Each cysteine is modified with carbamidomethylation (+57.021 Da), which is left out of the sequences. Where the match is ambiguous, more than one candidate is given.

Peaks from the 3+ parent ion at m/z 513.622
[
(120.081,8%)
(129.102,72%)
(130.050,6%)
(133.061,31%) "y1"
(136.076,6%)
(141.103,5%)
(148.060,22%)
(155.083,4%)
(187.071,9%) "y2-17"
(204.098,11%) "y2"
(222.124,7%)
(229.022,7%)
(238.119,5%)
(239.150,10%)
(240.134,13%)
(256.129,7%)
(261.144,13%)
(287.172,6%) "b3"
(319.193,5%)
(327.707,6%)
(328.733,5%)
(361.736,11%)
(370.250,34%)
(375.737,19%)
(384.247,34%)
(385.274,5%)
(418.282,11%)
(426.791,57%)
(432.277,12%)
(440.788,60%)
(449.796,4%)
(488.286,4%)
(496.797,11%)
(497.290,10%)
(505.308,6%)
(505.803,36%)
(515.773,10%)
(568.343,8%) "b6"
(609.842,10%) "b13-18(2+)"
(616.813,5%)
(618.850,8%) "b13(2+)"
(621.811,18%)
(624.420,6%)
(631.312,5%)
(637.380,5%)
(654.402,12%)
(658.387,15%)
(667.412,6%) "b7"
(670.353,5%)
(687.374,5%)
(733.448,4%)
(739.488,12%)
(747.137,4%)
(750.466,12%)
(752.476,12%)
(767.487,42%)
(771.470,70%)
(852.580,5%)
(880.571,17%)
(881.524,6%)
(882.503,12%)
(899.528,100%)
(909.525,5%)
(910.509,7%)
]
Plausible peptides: {"KASPALVAKDPGTVAN": 0.90}
Chemical formula: C67H115N19O22
Calculated mass: 1537.8464 Da
Share of listed intensity explained: 9%
Backbone bonds with an ion: 6 of 15
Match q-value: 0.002
Taxon: Homo sapiens
Observed mass: 1537.844 Da
Apparently also in the isolation window: KQLRQLLE, 2+, precursor 514.32. Ions: y1 148.06, y2 261.14, b5 654.40, y5 658.39, b6 767.49, y6 771.47, b7 880.57, y7 899.53

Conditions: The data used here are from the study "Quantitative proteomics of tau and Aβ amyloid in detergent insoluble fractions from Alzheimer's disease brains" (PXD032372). In terms of species, the sample is from Homo sapiens. Sample conditions: material: frontal cortex; clinical group: Alzheimer's disease. Protease: Lys-N. Spectra from Orbitrap Eclipse, fragmentation method HCD.